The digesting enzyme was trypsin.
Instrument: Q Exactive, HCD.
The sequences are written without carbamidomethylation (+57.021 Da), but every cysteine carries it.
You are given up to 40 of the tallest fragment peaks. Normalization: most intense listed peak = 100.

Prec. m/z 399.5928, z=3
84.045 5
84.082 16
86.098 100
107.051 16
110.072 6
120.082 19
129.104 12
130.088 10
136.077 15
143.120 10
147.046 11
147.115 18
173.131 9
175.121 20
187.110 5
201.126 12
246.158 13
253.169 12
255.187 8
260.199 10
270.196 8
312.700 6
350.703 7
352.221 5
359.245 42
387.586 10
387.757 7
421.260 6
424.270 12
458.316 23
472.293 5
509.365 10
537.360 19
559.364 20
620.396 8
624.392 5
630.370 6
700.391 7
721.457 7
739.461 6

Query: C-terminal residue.
R, arginine.

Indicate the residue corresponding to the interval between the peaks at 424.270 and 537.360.
They sit 113.090 apart, and that matches leucine or isoleucine (L/I) (residue mass 113.084).

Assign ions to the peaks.
86.098: imm. L/I, 173.131: int. TV-CO, 175.121: y1, 201.126: int. TV, 246.158: y2, 253.169: b2-NH3, 270.196: b2, 359.245: y3, 424.270: b4, 458.316: y4, 509.365: a5, 537.360: b5, 559.364: y5, 620.396: b6-H2O, 721.457: b7-H2O, 739.461: b7

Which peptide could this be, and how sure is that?
- IRPGLTTVLAR, probability 99%

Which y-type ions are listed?
y1, y2, y3, y4 and y5.

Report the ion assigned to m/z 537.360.
m/z 537.360 represents b5, namely the first 5 residues (IRPGL), charge 1+.

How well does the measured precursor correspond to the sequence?
The error is +13.7 ppm, given a calculated m/z of 399.5873.

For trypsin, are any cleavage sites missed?
No missed cleavages.